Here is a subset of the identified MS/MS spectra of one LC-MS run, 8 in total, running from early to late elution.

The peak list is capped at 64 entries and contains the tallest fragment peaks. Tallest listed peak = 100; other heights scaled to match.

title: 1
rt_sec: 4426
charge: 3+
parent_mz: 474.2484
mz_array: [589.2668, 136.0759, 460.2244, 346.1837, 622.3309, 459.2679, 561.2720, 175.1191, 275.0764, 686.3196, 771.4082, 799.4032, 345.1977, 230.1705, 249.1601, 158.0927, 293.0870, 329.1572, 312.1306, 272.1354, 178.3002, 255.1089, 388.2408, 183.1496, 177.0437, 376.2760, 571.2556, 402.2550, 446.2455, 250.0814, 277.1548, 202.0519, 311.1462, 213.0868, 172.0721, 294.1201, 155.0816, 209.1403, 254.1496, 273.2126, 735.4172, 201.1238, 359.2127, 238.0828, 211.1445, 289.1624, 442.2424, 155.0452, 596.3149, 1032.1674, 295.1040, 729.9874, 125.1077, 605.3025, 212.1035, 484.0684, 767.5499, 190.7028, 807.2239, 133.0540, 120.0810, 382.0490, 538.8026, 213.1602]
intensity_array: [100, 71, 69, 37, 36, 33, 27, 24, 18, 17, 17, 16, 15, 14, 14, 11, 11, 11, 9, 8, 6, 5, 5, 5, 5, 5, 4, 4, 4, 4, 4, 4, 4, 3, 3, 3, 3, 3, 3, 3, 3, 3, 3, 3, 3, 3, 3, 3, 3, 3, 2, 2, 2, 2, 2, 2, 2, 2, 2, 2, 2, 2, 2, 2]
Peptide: [TMT6plex]-DDEPLYIGNR
Probability correct: 99%
Peak labels:
589.2668 b3
136.0759 imm Y
460.2244 b2
346.1837 y3
622.3309 y5
459.2679 y4
561.2720 a3
175.1191 y1
686.3196 b4
771.4082 a5
799.4032 b5
345.1977 b1
230.1705 intact tag
249.1601 LY-CO internal
158.0927 y1-NH3
329.1572 y3-NH3
272.1354 y2-NH3
183.1496 PL-CO internal
571.2556 b3-H2O
277.1548 LY internal
172.0721 GN internal
735.4172 y6
211.1445 PL internal
289.1624 y2
442.2424 y4-NH3
605.3025 y5-NH3

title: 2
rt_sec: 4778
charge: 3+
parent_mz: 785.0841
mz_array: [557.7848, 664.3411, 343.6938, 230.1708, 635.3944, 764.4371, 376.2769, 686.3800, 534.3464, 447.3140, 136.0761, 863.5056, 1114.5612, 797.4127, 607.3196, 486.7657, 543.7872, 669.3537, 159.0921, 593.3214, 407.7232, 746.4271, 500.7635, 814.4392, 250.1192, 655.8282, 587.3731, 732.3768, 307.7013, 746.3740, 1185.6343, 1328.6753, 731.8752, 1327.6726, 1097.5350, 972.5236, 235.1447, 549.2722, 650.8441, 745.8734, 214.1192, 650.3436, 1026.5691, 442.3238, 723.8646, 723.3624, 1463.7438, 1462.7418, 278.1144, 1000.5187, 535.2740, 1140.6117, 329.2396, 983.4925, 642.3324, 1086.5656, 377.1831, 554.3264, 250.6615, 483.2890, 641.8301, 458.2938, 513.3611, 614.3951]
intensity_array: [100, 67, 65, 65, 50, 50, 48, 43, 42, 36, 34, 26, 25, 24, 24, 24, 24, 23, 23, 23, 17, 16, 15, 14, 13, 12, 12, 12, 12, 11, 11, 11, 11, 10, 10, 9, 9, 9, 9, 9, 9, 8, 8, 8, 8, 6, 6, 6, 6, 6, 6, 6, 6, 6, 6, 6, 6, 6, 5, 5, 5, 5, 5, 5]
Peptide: [TMT6plex]-NRADQWNVNYVETSAK[TMT6plex]
Probability correct: 99%
Peak labels:
557.7848 b7++
664.3411 b9++
343.6938 b4++
230.1708 intact tag
635.3944 y4
764.4371 y5
376.2769 y1
686.3800 b4
534.3464 y3
447.3140 y2
136.0761 imm Y
863.5056 y6
1114.5612 b7
797.4127 b5-NH3
607.3196 b8++
669.3537 b4-NH3
159.0921 imm W
407.7232 b5++
746.4271 y5-H2O
500.7635 b6++
814.4392 b5
250.1192 NY-CO internal
655.8282 b9-NH3++
746.3740 b10++ isotope
1328.6753 b9 isotope
1327.6726 b9
1097.5350 b7-NH3
972.5236 a6
549.2722 b7-NH3++
745.8734 b10++
214.1192 NV internal
1026.5691 y7
278.1144 NY internal
1000.5187 b6
1140.6117 y8
983.4925 b6-NH3
1086.5656 a7
377.1831 VNY internal
554.3264 b3-NH3
250.6615 b2++
483.2890 b2-NH3

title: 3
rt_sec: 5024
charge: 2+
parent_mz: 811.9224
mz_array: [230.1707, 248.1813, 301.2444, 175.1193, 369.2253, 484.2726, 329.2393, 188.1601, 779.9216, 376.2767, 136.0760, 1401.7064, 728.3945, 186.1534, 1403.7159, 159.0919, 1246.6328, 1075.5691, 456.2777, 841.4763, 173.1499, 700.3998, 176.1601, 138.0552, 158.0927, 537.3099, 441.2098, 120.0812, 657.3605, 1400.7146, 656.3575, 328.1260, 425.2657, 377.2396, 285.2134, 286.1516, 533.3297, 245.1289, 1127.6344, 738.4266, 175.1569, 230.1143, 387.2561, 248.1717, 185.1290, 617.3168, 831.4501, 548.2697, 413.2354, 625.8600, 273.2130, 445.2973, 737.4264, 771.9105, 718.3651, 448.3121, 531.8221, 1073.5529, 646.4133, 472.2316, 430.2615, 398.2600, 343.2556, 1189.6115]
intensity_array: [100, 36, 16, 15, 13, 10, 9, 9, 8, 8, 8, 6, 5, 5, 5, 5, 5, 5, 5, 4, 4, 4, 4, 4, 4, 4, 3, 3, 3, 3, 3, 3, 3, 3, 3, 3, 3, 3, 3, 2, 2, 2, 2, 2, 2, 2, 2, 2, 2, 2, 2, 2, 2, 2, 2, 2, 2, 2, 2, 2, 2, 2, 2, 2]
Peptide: [TMT6plex]-M[Oxidation]GNPFLTQWQR
Probability correct: 90%
Peak labels:
230.1707 intact tag
175.1193 y1
484.2726 b3-CH4SO
779.9216 parent-CH4SO++
728.3945 b5-CH4SO
159.0919 imm W
1246.6328 y10
1075.5691 y8
841.4763 b6-CH4SO
158.0927 y1-NH3
120.0812 imm F
286.1516 y2-NH3
617.3168 y4
831.4501 y6
548.2697 b3
718.3651 y5
472.2316 y3-NH3
1189.6115 y9

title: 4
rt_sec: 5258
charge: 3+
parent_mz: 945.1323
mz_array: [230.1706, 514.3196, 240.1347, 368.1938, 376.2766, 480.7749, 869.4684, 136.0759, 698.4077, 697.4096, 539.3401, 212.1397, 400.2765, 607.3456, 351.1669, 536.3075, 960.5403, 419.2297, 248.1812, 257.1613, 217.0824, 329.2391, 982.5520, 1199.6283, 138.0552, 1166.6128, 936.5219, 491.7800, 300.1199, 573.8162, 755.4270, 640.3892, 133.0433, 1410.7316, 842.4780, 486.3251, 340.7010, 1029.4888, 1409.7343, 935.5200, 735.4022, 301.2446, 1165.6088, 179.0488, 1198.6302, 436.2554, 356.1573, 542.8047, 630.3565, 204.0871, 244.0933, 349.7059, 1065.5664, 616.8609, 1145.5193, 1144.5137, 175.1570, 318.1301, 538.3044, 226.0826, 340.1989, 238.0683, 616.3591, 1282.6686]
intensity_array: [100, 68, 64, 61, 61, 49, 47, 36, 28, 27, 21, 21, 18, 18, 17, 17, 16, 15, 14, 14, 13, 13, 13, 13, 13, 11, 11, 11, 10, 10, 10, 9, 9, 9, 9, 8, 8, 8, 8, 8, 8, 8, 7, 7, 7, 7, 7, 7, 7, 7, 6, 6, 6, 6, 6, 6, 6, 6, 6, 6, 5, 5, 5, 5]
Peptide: [TMT6plex]-VANPSGNLTDTYVQDC[Carbamidomethyl]GDGTYK[TMT6plex]
Probability correct: 98%
Peak labels:
230.1706 intact tag
514.3196 b3
376.2766 y1
869.4684 b7
136.0759 imm Y
698.4077 b5
697.4096 y4
539.3401 y2
400.2765 b2
329.2391 b1
982.5520 b8
300.1199 TDT-H2O internal
755.4270 b6
640.3892 y3
133.0433 imm C(cam)
486.3251 a3
1029.4888 y7
301.2446 a1
1198.6302 b10
356.1573 NPSG internal
1145.5193 y8 isotope
1144.5137 y8
318.1301 TDT internal
340.1989 y4-H2O++

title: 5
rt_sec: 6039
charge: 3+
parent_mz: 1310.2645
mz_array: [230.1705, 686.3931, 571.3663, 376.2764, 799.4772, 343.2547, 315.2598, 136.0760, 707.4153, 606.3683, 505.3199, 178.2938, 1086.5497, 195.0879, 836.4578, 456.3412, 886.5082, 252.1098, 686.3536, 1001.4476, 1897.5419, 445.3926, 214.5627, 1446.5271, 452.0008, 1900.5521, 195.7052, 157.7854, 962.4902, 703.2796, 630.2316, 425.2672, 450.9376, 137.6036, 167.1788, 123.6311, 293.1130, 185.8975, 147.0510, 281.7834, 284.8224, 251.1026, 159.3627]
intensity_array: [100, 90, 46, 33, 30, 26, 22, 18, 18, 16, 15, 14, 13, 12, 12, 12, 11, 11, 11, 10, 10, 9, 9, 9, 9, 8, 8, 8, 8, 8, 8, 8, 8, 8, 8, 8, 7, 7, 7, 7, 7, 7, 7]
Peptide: [TMT6plex]-LLDDISNGYDDTEDGGHTLGDC[Carbamidomethyl]SYSYETTEK[TMT6plex]
Probability correct: 90%
Peak labels:
230.1705 intact tag
686.3931 b4
571.3663 b3
376.2764 y1
799.4772 b5
343.2547 b1
315.2598 a1
136.0760 imm Y
707.4153 y4
606.3683 y3
505.3199 y2
1086.5497 y7
195.0879 GH internal
836.4578 y5
456.3412 b2
886.5082 b6
252.1098 GGH internal
293.1130 YE internal
251.1026 SY internal

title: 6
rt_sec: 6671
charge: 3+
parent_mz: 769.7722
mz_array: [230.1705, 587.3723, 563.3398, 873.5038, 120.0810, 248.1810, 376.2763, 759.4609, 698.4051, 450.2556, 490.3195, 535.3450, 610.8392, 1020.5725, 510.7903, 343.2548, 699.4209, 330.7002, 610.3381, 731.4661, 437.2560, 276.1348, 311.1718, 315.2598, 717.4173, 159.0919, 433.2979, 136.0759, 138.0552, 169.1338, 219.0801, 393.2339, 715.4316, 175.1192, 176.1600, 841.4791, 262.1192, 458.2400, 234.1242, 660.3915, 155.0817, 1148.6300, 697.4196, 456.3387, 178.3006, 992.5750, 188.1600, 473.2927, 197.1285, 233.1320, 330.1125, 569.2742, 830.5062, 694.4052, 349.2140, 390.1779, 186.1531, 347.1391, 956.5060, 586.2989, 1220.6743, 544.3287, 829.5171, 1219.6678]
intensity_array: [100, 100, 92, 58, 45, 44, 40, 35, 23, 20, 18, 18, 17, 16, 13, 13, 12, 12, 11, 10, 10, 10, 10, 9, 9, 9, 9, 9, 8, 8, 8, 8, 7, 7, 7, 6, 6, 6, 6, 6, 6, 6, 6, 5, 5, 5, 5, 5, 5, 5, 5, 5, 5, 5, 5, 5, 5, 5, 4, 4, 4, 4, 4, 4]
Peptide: [TMT6plex]-YGLPVNFQAM[Oxidation]LLQPNK[TMT6plex]
Probability correct: 99%
Peak labels:
230.1705 intact tag
587.3723 y3
563.3398 b3
873.5038 b6
120.0810 imm F
376.2763 y1
759.4609 b5
698.4051 y4-NH3
450.2556 b2
490.3195 y2
535.3450 a3
1020.5725 b7
731.4661 a5
276.1348 FQ internal
311.1718 PVN internal
136.0759 imm Y
169.1338 PV-CO internal
219.0801 AM[Oxidation] internal
393.2339 b1
715.4316 y4
262.1192 NF internal
458.2400 PVNF internal
234.1242 NF-CO internal
660.3915 b4
1148.6300 b8
697.4196 y4-H2O
992.5750 a7
473.2927 y2-NH3
197.1285 PV internal
390.1779 NFQ internal
347.1391 QAM[Oxidation] internal
586.2989 PVNFQ internal
1220.6743 b9 isotope
1219.6678 b9
Likely interfering peptide: [TMT6plex]-LLQDFFNGK[TMT6plex], 2+, precursor 770.45. Ions: y2 433.2979, b2 456.3387, y4 694.4052, b4 699.4209, y5 841.4791, y6 956.5060

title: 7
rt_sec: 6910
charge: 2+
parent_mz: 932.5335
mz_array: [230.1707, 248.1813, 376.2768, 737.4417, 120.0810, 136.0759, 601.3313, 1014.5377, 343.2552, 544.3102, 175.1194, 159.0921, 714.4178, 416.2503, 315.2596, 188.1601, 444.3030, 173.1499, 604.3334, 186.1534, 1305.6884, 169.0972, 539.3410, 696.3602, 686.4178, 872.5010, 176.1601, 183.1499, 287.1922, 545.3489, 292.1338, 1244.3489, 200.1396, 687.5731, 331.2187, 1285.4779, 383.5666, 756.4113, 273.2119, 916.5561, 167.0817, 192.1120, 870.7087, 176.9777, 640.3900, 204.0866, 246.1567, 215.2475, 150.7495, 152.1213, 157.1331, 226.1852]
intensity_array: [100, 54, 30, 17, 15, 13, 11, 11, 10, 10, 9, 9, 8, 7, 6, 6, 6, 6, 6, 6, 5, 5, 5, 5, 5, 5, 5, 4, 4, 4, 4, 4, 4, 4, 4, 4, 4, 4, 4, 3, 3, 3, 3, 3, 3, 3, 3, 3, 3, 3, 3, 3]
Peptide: [TMT6plex]-WQGLWNIPTYK[TMT6plex]
Probability correct: 99%
Peak labels:
230.1707 intact tag
376.2768 y1
737.4417 y4
136.0759 imm Y
601.3313 b3
1014.5377 b6
544.3102 b2
159.0921 imm W
714.4178 b4
416.2503 b1
539.3410 y2
686.4178 a4
640.3900 y3

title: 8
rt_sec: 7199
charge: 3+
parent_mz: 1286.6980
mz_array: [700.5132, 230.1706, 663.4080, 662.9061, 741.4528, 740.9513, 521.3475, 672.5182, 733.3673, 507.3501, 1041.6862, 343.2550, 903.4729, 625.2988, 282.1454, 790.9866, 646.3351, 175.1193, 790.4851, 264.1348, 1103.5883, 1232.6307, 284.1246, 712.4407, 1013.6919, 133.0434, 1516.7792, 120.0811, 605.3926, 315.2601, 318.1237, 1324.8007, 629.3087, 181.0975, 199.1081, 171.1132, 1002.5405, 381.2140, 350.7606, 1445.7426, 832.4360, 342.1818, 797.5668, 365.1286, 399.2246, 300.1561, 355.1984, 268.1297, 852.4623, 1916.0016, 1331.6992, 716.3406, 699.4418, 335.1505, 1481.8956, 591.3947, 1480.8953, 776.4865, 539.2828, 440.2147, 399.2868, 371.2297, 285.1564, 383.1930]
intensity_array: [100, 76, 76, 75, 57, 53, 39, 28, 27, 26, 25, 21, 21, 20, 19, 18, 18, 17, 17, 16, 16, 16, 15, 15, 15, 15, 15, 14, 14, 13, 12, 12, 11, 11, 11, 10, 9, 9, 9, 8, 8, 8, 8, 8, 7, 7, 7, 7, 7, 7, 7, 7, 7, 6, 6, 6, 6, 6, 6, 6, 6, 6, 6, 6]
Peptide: [TMT6plex]-LK[TMT6plex]PPFPADVGVFGC[Carbamidomethyl]PTTVANVETVAVSPTIC[Carbamidomethyl]R
Probability correct: 99%
Peak labels:
700.5132 b2
230.1706 intact tag
663.4080 b8++ isotope
662.9061 b8++
741.4528 b10++ isotope
740.9513 b10++
521.3475 b5++
672.5182 a2
733.3673 y6
1041.6862 b5
343.2550 b1
903.4729 y8
625.2988 PPFPAD internal
282.1454 PTT-H2O internal
790.9866 b11++ isotope
646.3351 y5
175.1193 y1
790.4851 b11++
1103.5883 y10
1232.6307 y11
284.1246 PAD internal
712.4407 b9++
1013.6919 a5
133.0434 imm C(cam)
1516.7792 y14
120.0811 imm F
605.3926 b7++
315.2601 a1
318.1237 y2-NH3
1324.8007 b8
629.3087 y5-NH3
181.0975 PT-H2O internal
199.1081 PT internal
171.1132 VA internal
1002.5405 y9
350.7606 b2++
1445.7426 y13
832.4360 y7
342.1818 PPF internal
797.5668 b3
365.1286 FGC[Carbamidomethyl] internal
399.2246 PTTV internal
300.1561 PTT internal
355.1984 AVSP internal
1331.6992 y12
716.3406 y6-NH3
699.4418 K[TMT6plex]PPF internal
335.1505 y2
1481.8956 b10 isotope
1480.8953 b10
539.2828 PADVGV internal
440.2147 PADVG internal
399.2868 b3++
371.2297 TVAV internal
285.1564 VAN internal
383.1930 PADV internal

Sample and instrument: Organism: Mus musculus. Sample details: material: spinal cord, Triton X-100 insoluble fraction; extract: 0.5% Triton X-100 insoluble fraction. Proteolytic enzyme: trypsin. Instrument used: Orbitrap Fusion Lumos.